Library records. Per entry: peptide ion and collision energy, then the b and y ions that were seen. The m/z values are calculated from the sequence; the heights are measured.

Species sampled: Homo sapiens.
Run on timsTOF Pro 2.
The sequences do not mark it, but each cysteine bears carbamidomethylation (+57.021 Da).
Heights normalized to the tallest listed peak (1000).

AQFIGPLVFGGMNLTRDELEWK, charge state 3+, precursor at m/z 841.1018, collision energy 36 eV
200.103 = 199 "b2"
333.192 = 305 "y2"
347.171 = 1000 "b3"
460.255 = 296 "b4"
517.277 = 587 "b5"
652.336 = 321 "y10++"
704.361 = 263 "y5"
727.414 = 407 "b7"
774.877 = 316 "y13++"
819.388 = 269 "y6"
826.482 = 371 "b8"
848.412 = 255 "y14++"
897.946 = 349 "y15++"
973.551 = 202 "b9"
1003.014 = 454 "y17++"
1030.535 = 482 "b19++"
1031.525 = 770 "y18++"
1088.067 = 690 "y19++"
1095.057 = 474 "b20++"
1161.601 = 321 "y20++"

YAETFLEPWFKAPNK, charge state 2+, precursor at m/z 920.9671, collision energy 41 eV
235.108 = 624 "b2"
358.208 = 648 "y3"
364.150 = 784 "b3"
429.246 = 824 "y4"
465.198 = 760 "b4"
557.341 = 592 "y5"
612.266 = 928 "b5"
704.409 = 592 "y6"
725.350 = 560 "b6"
854.393 = 632 "b7"
987.541 = 944 "y8"
1116.584 = 536 "y9"
1376.736 = 1000 "y11"
1477.784 = 800 "y12"
1483.726 = 216 "b12"

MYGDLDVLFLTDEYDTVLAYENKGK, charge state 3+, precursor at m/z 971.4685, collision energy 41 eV
295.111 = 361 "b2"
461.753 = 527 "y8++"
467.159 = 356 "b4"
580.244 = 595 "b5"
695.271 = 259 "b6"
738.378 = 327 "y6"
794.339 = 312 "b7"
809.415 = 400 "y7"
822.891 = 439 "y14++"
873.415 = 600 "y15++"
907.423 = 259 "b8"
922.499 = 527 "y8"
1003.491 = 385 "y17++"
1060.033 = 571 "y18++"
1122.615 = 254 "y10"
1167.081 = 654 "y20++"
1167.575 = 468 "b10"
1223.623 = 351 "y21++"
1237.642 = 375 "y11"
1309.647 = 415 "y23++"
1391.179 = 1000 "y24++"

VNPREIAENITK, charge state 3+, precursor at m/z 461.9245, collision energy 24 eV
214.119 = 524 "b2"
248.160 = 381 "y2"
361.245 = 338 "y3"
568.807 = 268 "b10++"
585.828 = 1000 "y10++"
604.330 = 312 "y5"
619.330 = 312 "b11++"
642.849 = 528 "y11++"
675.367 = 320 "y6"
780.436 = 212 "b7"

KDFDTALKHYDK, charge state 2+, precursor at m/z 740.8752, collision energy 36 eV
391.198 = 680 "b3"
425.203 = 492 "y3"
506.225 = 672 "b4"
562.262 = 1000 "y4"
607.272 = 853 "b5"
678.309 = 828 "b6"
690.357 = 574 "y5"
791.393 = 524 "b7"
803.441 = 377 "y6"
919.488 = 942 "b8"
975.526 = 524 "y8"
1056.547 = 320 "b9"
1090.553 = 418 "y9"
1219.611 = 647 "b10"
1237.621 = 434 "y10"
1352.648 = 213 "y11"

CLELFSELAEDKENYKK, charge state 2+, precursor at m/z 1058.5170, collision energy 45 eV
275.208 = 584 "y2"
552.314 = 579 "y4"
681.357 = 332 "y5"
809.452 = 697 "y6"
879.392 = 388 "b7"
924.479 = 309 "y7"
992.476 = 534 "b8"
1053.521 = 618 "y8"
1063.513 = 624 "b9"
1124.558 = 753 "y9"
1237.642 = 1000 "y10"
1307.582 = 292 "b11"
1366.685 = 270 "y11"
1453.717 = 141 "y12"

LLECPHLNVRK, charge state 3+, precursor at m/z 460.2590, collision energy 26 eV
315.208 = 283 "y5++"
356.218 = 283 "b3"
383.738 = 733 "y6++"
432.264 = 592 "y7++"
512.279 = 429 "y8++"
516.325 = 842 "y4"
576.801 = 1000 "y9++"
629.409 = 229 "y5"
633.343 = 538 "y10++"
766.468 = 225 "y6"
863.444 = 533 "b7"
863.521 = 400 "y7"
977.487 = 137 "b8"
1023.552 = 271 "y8"

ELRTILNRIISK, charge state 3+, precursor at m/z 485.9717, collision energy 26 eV
363.729 = 979 "b6++"
422.274 = 796 "y7++"
498.801 = 602 "b8++"
529.340 = 559 "y9++"
555.343 = 618 "b9++"
607.391 = 543 "y10++"
611.885 = 984 "b10++"
613.367 = 495 "b5"
616.414 = 365 "y5"
655.401 = 1000 "b11++"
663.933 = 591 "y11++"
843.541 = 365 "y7"

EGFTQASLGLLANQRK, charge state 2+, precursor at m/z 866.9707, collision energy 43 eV
435.187 = 716 "b4"
545.315 = 567 "y4"
563.246 = 806 "b5"
616.353 = 75 "y5"
721.315 = 813 "b7"
729.437 = 545 "y6"
834.399 = 1000 "b8"
842.521 = 351 "y7"
899.542 = 798 "y8"
1012.626 = 642 "y9"
1099.658 = 664 "y10"
1170.695 = 463 "y11"
1188.626 = 373 "b12"

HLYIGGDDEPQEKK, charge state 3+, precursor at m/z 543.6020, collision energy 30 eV
494.733 = 330 "y8++"
527.298 = 466 "b4"
532.309 = 757 "y4"
629.362 = 845 "y5"
641.341 = 553 "b6"
756.367 = 990 "b7"
871.394 = 272 "b8"
873.431 = 350 "y7"
1000.437 = 913 "b9"
1102.501 = 660 "y10"
1378.649 = 1000 "y12"

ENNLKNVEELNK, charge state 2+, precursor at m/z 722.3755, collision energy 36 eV
244.093 = 564 "b2"
261.156 = 583 "y2"
374.240 = 554 "y3"
503.282 = 417 "y4"
632.325 = 588 "y5"
713.358 = 1000 "b6"
812.426 = 412 "b7"
941.469 = 172 "b8"
1070.511 = 103 "b9"
1183.595 = 451 "b10"
1200.658 = 593 "y10"
1297.638 = 206 "b11"